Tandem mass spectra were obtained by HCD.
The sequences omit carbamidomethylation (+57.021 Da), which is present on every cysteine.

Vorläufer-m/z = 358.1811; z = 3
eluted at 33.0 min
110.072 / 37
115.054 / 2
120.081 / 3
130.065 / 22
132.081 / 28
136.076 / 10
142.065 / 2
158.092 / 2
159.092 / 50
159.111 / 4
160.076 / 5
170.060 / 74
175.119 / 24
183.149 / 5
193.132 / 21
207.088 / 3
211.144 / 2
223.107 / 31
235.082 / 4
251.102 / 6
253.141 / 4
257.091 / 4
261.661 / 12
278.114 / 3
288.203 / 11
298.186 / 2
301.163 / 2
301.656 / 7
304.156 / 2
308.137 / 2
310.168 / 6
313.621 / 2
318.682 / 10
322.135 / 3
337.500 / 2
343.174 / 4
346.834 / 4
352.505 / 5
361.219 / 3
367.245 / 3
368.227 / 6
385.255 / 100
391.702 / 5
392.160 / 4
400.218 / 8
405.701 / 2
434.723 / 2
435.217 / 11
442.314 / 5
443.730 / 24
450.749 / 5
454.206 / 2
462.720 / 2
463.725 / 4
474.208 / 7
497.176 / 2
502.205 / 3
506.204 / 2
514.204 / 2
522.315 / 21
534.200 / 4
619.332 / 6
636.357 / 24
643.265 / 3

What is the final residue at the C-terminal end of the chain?
Arginine (R).

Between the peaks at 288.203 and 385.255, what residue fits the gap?
Measured gap 97.052 versus residue mass 97.053: a match to proline (P).

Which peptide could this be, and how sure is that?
{"WSYNHPIR": "high"}

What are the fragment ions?
110.07  imm H
136.08  imm Y
158.09  y1-NH3
159.09  imm W
175.12  y1
183.15  PI-CO internal
193.13  y3²⁺
211.14  PI internal
223.11  SY-CO internal
251.10  SY internal
261.66  y4²⁺
278.11  YN internal
288.20  y2
310.17  y5-NH3²⁺
318.68  y5²⁺
352.51  parent-NH3³⁺
367.25  y3-H2O
368.23  y3-NH3
385.26  y3
391.70  y6-NH3²⁺
400.22  y6²⁺
434.72  y7-H2O²⁺
435.22  y7-NH3²⁺
443.73  y7²⁺
502.21  SYNH internal
522.32  y4
534.20  b4-NH3
619.33  y5-NH3
636.36  y5

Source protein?
NAD kinase (NADK, O95544), residues 32 to 39.